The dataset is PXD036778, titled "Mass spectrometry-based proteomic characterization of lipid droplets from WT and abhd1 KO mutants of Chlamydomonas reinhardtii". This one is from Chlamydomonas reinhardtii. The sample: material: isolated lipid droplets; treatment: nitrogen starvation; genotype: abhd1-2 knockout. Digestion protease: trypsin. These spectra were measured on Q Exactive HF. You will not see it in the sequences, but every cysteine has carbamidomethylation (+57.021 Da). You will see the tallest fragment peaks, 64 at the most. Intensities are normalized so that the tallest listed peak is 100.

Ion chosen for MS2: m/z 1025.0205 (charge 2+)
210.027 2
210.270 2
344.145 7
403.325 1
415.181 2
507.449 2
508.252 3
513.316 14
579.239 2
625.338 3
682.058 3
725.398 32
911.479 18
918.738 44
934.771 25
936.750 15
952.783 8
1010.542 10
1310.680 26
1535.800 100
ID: VDEVAPGAGGSVVWPDAPVAR (0.90)
Mods: none | Chemical formula: C91H141N25O29 | Theoretical neutral mass: 2048.0327 Da | Matched intensity: 66% | Cleavages seen: 7 of 20 | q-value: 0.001 | Observed mass: 2048.026 Da
Fragment annotation: 344.15 -> b(3); 415.18 -> internal-DEVA; 513.32 -> y(5); 725.40 -> y(7); 911.48 -> y(8); 1010.54 -> y(9); 1310.68 -> y(13); 1535.80 -> y(16)